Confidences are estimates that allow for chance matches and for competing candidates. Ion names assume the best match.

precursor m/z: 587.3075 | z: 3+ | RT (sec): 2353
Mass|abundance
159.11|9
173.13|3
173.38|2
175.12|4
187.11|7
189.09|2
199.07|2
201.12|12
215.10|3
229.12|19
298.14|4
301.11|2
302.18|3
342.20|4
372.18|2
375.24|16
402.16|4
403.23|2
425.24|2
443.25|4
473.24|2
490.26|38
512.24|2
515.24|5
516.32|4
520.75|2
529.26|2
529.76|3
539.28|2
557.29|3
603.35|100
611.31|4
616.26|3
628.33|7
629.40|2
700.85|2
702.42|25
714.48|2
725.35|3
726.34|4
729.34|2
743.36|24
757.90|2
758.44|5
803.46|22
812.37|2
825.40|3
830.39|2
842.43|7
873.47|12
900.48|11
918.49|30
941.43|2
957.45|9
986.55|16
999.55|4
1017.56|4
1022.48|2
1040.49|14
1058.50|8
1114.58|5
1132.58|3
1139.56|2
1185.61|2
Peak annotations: 175.12 (y1 +R) | 375.24 (y3 +SI) | 490.26 (y4 +D) | 603.35 (y5 +I) | 302.18 (y5 2+) | 702.42 (y6 +V) | 803.46 (y7 +T) | 918.49 (y8 +D) | 1017.56 (y9 +V) | 1132.58 (y10 +D) | 229.12 (b2 +VE) | 342.20 (b3 +L) | 443.25 (b4 +T) | 557.29 (b5 +N) | 628.33 (b6 +A) | 743.36 (b7 +D) | 842.43 (b8 +V) | 957.45 (b9 +D) | 1058.50 (b10 +T) | 473.24 (y4-NH3) | 900.48 (y8-H2O) | 999.55 (y9-H2O) | 1114.58 (y10-H2O) | 1185.61 (y11-H2O) | 700.85 (y13-H2O 2+) | 425.24 (b4-H2O) | 539.28 (b5-H2O) | 611.31 (b6-NH3) | 725.35 (b7-H2O) | 726.34 (b7-NH3) | 825.40 (b8-NH3) | 1040.49 (b10-H2O) | 1139.56 (b11-H2O) | 201.12 (a2) | 215.10 (internal-DV) | 301.11 (internal-NAD) | 402.16 (internal-TNAD)
Ranked matches:
* VELTNADVDTVIDSIR [secure]
Modifications: none
Molecular formula: C74H126N20O29
Calculated mass: 1758.9000 Da
Mass error: +0.4 ppm
From protein: Trigger factor (tig, A0A0D8FY46)
Position in protein: 132-147
Observed mass: 1758.901 Da
Order not shown by the fragments: V1-E2, S14-I15
Apparently also in the isolation window: SVLDELLVER (2+, m/z 586.83): 187.11 (b2) | 403.23 (y3) | 516.32 (y4) | 629.40 (y5) | 758.44 (y6) | 873.47 (y7) | 986.55 (y8)

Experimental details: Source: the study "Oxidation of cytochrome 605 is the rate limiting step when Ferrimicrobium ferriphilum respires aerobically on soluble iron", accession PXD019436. The sample was prepared from Ferrimicrobium acidiphilum DSM 19497. Experimental condition: strain: DSM 19497; material: cells. Digestion was done with trypsin. Instrument: Orbitrap Fusion; fragmentation: HCD.